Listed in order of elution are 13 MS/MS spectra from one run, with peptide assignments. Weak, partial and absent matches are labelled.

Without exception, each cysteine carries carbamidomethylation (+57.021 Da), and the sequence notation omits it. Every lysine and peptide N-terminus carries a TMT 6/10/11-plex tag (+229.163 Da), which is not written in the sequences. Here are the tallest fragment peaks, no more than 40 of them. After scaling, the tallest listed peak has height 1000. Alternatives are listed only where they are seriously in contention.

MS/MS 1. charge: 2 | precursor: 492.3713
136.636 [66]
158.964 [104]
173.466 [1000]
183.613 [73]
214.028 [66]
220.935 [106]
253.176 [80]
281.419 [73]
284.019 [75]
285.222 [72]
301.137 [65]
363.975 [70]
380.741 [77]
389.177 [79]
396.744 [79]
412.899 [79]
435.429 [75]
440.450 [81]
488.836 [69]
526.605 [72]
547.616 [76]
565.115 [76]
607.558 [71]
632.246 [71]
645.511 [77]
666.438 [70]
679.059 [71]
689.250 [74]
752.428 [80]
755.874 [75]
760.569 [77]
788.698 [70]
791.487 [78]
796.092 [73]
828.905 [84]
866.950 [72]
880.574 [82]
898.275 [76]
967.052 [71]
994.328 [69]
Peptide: not identified

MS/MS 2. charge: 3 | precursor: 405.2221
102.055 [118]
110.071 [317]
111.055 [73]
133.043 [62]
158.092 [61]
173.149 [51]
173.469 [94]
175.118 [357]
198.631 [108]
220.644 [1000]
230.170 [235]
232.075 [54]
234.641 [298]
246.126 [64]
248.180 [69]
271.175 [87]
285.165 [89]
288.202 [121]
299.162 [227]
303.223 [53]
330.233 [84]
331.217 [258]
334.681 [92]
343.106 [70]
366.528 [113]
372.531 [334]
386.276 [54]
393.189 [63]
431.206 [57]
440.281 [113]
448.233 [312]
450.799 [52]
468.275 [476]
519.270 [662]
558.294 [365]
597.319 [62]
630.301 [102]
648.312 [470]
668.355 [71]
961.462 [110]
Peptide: no confident match

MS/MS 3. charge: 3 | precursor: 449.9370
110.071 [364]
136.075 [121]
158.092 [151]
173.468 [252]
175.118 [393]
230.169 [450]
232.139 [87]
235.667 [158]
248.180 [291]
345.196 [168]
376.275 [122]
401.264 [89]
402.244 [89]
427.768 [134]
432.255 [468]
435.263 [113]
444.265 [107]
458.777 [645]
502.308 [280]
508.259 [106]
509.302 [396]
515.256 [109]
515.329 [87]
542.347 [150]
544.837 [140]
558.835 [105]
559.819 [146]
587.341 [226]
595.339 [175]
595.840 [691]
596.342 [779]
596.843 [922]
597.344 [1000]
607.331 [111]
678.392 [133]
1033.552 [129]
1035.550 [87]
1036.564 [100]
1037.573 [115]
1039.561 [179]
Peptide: DVKDTVGR (fairly confident)
Formula: C52[13C]8H104N14[15N]2O18; Mass error: -2.4 ppm; Protein's organism: Chaetomium thermophilum
Peaks accounted for:
110.071 [364] none
136.075 [121] none
158.092 [151] y1-NH3
173.468 [252] none
175.118 [393] y1
230.169 [450] cleaved tag
232.139 [87] y2
235.667 [158] none
248.180 [291] none
345.196 [168] b1
376.275 [122] none
401.264 [89] b3²⁺
402.244 [89] none
427.768 [134] none
432.255 [468] y4
435.263 [113] none
444.265 [107] b2
458.777 [645] b4²⁺
502.308 [280] y7²⁺
508.259 [106] none
509.302 [396] b5²⁺
515.256 [109] none
515.329 [87] none
542.347 [150] none
544.837 [140] none
558.835 [105] b6²⁺
559.819 [146] none
587.341 [226] b7²⁺
595.339 [175] none
595.840 [691] none
596.342 [779] none
596.843 [922] none
597.344 [1000] none
607.331 [111] none
678.392 [133] none
1033.552 [129] none
1035.550 [87] none
1036.564 [100] none
1037.573 [115] none
1039.561 [179] none

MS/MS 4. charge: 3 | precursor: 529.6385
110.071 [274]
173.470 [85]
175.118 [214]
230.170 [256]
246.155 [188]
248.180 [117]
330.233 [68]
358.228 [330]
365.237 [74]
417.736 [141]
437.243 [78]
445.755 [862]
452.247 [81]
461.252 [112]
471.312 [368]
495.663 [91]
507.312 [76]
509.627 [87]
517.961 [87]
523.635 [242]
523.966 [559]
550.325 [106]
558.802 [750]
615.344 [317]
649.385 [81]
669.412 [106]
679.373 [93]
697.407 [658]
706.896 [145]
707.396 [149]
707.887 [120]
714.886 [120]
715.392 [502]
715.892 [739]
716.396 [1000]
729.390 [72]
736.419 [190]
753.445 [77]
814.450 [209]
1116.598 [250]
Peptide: no peptide assigned

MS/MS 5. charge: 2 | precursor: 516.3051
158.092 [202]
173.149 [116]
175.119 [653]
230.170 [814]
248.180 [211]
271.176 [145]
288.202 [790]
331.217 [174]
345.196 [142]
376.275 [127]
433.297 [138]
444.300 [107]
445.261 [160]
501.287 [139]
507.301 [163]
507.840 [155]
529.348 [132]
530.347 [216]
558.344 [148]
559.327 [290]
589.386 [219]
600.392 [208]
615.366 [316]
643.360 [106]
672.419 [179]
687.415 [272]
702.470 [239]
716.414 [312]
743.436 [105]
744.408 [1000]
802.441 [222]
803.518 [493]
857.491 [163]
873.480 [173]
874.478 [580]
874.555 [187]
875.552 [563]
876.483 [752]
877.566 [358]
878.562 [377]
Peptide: SQLGELR (leaning)
Peaks accounted for:
158.092 [202] y1-NH3
173.149 [116] none
175.119 [653] y1
230.170 [814] cleaved tag
248.180 [211] none
271.176 [145] y2-NH3
288.202 [790] y2
331.217 [174] none
345.196 [142] none
376.275 [127] none
433.297 [138] none
444.300 [107] none
445.261 [160] b2
501.287 [139] none
507.301 [163] precursor-H2O²⁺
507.840 [155] none
529.348 [132] none
530.347 [216] a3
558.344 [148] b3
559.327 [290] none
589.386 [219] none
600.392 [208] none
615.366 [316] b4
643.360 [106] none
672.419 [179] none
687.415 [272] none
702.470 [239] none
716.414 [312] a5
743.436 [105] none
744.408 [1000] b5
802.441 [222] none
803.518 [493] none
857.491 [163] b6
873.480 [173] none
874.478 [580] none
874.555 [187] none
875.552 [563] none
876.483 [752] none
877.566 [358] none
878.562 [377] none

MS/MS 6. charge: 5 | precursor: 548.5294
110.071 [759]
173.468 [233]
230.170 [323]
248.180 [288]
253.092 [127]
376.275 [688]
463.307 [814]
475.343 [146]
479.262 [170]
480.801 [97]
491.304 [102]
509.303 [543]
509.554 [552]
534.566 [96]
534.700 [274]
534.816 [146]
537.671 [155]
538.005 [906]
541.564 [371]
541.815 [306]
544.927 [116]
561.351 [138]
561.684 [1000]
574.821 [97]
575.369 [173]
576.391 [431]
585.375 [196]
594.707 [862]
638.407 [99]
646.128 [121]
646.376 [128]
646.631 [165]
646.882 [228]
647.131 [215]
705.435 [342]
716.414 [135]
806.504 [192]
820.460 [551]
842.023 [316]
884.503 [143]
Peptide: KLGGKPVEDAVHDELSK (confident)
Formula: C111[13C]16H212N26[15N]4O35; Mass error: -1.6 ppm; Protein's organism: Chaetomium thermophilum
Peaks accounted for:
110.071 [759] immonium H
173.468 [233] none
230.170 [323] cleaved tag
248.180 [288] none
253.092 [127] internal HD
376.275 [688] y1
463.307 [814] y2
475.343 [146] none
479.262 [170] y6²⁺
480.801 [97] none
491.304 [102] none
509.303 [543] none
509.554 [552] none
534.566 [96] none
534.700 [274] none
534.816 [146] none
537.671 [155] none
538.005 [906] b9³⁺
541.564 [371] none
541.815 [306] none
544.927 [116] precursor-H2O⁵⁺
561.351 [138] none
561.684 [1000] b10³⁺
574.821 [97] none
575.369 [173] none
576.391 [431] y3
585.375 [196] none
594.707 [862] b11³⁺
638.407 [99] none
646.128 [121] none
646.376 [128] none
646.631 [165] none
646.882 [228] none
647.131 [215] none
705.435 [342] y4
716.414 [135] none
806.504 [192] b9²⁺
820.460 [551] y5
842.023 [316] b10²⁺
884.503 [143] none

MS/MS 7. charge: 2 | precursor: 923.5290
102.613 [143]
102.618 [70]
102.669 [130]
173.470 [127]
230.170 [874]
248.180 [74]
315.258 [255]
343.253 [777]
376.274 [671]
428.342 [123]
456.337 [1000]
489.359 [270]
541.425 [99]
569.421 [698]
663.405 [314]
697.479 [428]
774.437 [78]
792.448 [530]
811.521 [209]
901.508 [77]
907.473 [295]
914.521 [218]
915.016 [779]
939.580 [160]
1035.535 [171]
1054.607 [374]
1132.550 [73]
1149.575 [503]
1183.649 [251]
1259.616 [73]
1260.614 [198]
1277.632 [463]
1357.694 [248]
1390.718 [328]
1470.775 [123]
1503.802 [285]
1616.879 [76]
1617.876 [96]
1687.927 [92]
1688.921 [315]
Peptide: unknown

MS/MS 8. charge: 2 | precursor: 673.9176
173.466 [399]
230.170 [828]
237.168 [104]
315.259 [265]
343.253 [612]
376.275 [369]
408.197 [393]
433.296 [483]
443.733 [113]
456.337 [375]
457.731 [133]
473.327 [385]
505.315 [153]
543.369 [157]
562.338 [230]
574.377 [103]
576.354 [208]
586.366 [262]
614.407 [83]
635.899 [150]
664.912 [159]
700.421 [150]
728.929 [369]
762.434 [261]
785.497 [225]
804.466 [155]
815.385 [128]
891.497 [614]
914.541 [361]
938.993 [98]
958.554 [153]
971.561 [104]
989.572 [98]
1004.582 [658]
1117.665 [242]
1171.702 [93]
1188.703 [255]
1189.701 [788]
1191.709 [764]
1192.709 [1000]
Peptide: ILSIEDAK (leaning)
Peaks accounted for:
173.466 [399] none
230.170 [828] cleaved tag
237.168 [104] none
315.259 [265] a1
343.253 [612] b1
376.275 [369] y1
408.197 [393] none
433.296 [483] none
443.733 [113] none
456.337 [375] b2
457.731 [133] none
473.327 [385] none
505.315 [153] none
543.369 [157] b3
562.338 [230] y3
574.377 [103] none
576.354 [208] none
586.366 [262] none
614.407 [83] none
635.899 [150] none
664.912 [159] precursor-H2O²⁺
700.421 [150] none
728.929 [369] none
762.434 [261] none
785.497 [225] b5
804.466 [155] y5
815.385 [128] none
891.497 [614] y6
914.541 [361] none
938.993 [98] none
958.554 [153] none
971.561 [104] b7
989.572 [98] none
1004.582 [658] y7
1117.665 [242] none
1171.702 [93] none
1188.703 [255] none
1189.701 [788] none
1191.709 [764] none
1192.709 [1000] none

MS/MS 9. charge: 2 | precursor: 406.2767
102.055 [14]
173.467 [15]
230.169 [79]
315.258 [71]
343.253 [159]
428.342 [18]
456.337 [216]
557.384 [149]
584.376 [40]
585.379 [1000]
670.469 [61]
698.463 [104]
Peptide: unknown

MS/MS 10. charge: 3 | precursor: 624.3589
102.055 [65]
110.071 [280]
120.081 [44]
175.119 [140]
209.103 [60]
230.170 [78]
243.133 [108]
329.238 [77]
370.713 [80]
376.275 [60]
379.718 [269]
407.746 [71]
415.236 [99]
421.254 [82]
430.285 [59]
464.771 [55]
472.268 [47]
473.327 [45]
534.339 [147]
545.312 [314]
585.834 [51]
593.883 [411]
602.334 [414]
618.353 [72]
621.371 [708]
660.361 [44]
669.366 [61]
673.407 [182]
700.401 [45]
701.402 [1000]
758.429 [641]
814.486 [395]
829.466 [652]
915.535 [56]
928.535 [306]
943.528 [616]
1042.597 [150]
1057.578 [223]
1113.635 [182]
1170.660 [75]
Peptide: VTNGVLEVAHSIFVR selected as M+1 (fairly confident)
Formula: C82[13C]4H141N22[15N]O23
Peaks accounted for:
102.055 [65] immonium E
110.071 [280] immonium H
120.081 [44] immonium F
175.119 [140] y1
209.103 [60] internal AH
230.170 [78] cleaved tag
243.133 [108] internal LE
329.238 [77] b1
370.713 [80] y6-H2O²⁺
376.275 [60] none
379.718 [269] y6²⁺
407.746 [71] none
415.236 [99] y7²⁺
421.254 [82] y3
430.285 [59] b2
464.771 [55] y8²⁺
472.268 [47] none
473.327 [45] none
534.339 [147] y4
545.312 [314] none
585.834 [51] y10²⁺
593.883 [411] none
602.334 [414] none
618.353 [72] precursor-NH3³⁺
621.371 [708] y5
660.361 [44] b11-NH3²⁺
669.366 [61] none
673.407 [182] none
700.401 [45] none
701.402 [1000] none
758.429 [641] y6
814.486 [395] none
829.466 [652] y7
915.535 [56] none
928.535 [306] y8
943.528 [616] none
1042.597 [150] none
1057.578 [223] y9
1113.635 [182] none
1170.660 [75] y10

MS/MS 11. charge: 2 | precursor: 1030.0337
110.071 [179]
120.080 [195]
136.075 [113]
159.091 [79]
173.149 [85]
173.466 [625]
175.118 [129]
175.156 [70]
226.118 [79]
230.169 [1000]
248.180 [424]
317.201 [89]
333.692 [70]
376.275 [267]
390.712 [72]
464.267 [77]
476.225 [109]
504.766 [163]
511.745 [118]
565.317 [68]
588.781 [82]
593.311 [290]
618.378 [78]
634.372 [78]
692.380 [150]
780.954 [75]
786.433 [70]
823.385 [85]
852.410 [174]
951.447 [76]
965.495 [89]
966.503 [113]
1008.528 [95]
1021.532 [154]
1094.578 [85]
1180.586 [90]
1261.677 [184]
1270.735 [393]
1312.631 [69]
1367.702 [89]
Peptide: not identified

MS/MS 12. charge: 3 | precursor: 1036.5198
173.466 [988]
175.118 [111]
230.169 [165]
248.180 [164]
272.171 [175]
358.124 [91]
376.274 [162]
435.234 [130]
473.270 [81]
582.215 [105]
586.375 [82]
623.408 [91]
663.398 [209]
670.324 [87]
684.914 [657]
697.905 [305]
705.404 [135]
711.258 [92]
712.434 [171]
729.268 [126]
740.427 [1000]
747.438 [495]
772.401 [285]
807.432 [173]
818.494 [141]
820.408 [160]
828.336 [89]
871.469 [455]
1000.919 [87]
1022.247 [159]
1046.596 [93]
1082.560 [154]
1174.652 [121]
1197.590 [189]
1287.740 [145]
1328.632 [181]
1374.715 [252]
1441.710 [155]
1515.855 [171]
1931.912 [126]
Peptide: GWGPIPGDDNTEVVLMDFQGTTLYPR (fairly confident)
Formula: C137[13C]4H212N33[15N]O43S; Mass error: +3.3 ppm; Protein's organism: Chaetomium thermophilum
Peaks accounted for:
173.466 [988] none
175.118 [111] y1
230.169 [165] cleaved tag
248.180 [164] none
272.171 [175] y2
358.124 [91] none
376.274 [162] none
435.234 [130] y3
473.270 [81] b2
582.215 [105] none
586.375 [82] none
623.408 [91] none
663.398 [209] none
670.324 [87] none
684.914 [657] none
697.905 [305] none
705.404 [135] none
711.258 [92] none
712.434 [171] a5
729.268 [126] none
740.427 [1000] b5
747.438 [495] none
772.401 [285] none
807.432 [173] y7
818.494 [141] none
820.408 [160] none
828.336 [89] none
871.469 [455] none
1000.919 [87] none
1022.247 [159] none
1046.596 [93] none
1082.560 [154] y9
1174.652 [121] none
1197.590 [189] y10
1287.740 [145] none
1328.632 [181] y11
1374.715 [252] none
1441.710 [155] y12
1515.855 [171] none
1931.912 [126] none

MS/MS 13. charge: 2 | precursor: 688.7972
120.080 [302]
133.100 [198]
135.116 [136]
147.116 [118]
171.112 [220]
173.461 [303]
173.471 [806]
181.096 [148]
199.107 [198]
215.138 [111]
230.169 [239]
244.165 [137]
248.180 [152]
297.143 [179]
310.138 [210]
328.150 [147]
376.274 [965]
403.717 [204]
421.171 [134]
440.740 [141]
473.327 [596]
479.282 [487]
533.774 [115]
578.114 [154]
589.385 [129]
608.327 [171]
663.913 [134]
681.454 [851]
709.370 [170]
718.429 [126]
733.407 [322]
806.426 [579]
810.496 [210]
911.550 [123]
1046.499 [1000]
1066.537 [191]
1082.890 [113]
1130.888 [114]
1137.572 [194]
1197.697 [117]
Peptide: unassigned

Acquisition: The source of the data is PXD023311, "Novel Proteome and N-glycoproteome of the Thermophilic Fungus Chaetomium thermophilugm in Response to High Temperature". The sample analysed here came from Thermochaetoides thermophila. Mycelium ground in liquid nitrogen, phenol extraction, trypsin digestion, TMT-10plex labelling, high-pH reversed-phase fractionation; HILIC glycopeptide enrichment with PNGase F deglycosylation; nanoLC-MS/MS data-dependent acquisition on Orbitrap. Experimental condition: strain: CGMCC 3.17990; material: mycelium; medium: CCM medium; time: 3 days growth; temperature: 30, 50 and 55 °C mixed in one TMT set; fraction: 1. Proteolysis: trypsin. Recorded with HCD fragmentation (instrument: Q Exactive Plus).